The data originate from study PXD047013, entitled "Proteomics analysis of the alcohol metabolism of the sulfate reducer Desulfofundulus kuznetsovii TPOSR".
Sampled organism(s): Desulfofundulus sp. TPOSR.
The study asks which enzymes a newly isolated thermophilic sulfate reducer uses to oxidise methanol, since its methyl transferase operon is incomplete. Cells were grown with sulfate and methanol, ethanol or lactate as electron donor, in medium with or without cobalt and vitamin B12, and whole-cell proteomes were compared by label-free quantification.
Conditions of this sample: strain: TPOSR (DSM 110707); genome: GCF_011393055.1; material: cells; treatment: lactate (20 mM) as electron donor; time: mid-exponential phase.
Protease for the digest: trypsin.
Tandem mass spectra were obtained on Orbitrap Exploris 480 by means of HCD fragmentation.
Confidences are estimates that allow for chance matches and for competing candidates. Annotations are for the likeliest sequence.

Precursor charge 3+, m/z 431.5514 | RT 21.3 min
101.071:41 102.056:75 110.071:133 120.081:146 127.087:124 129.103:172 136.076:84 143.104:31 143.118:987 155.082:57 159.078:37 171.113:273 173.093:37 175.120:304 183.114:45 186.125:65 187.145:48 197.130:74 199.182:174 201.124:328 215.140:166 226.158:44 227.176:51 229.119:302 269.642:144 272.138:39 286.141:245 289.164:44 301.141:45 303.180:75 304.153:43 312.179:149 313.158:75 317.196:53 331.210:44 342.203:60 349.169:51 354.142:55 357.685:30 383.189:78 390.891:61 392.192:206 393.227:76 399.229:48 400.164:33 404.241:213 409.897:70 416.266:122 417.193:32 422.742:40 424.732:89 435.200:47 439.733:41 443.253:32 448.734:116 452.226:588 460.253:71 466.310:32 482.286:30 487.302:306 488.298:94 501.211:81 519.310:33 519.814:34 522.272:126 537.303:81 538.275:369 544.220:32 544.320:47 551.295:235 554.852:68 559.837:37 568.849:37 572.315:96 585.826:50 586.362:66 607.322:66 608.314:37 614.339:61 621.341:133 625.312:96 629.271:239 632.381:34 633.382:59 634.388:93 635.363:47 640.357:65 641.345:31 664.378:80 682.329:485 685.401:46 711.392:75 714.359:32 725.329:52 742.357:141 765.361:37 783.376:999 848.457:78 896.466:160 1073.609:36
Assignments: {"y1 +R": 175.12, "y2 +N": 289.16, "y3 +Y": 452.23, "y4 +V": 551.30, "y5 +L": 664.38, "b3 +TDH": 354.14, "b4 +F": 501.21, "b5 +Q": 629.27, "b6 +L": 742.36, "y2-NH3": 272.14, "y3-NH3": 435.20, "b6-NH3": 725.33, "a6": 714.36, "immonium Q": 101.07, "immonium H": 110.07, "immonium F": 120.08, "immonium Y": 136.08}
Interpretation: TDHFQLVYNR - confident, 99%
Mods: none | Monoisotopic mass: 1291.6309 Da | Mass error: +1.1 ppm | Matched intensity: 20% | Bond coverage: 7 of 9 | Protein match: Pilus assembly protein CpaE (SAMN02745219_02300, A0A1M6IE79) | Protein positions: 180-189 | Observed mass: 1291.632 Da | Order not shown by the fragments: T1-H3
Probable co-eluting peptide: EIVEFAR, charge 2, m/z 432.24; its peaks: b3 342.20, y3 393.23, y4 522.27, y5 621.34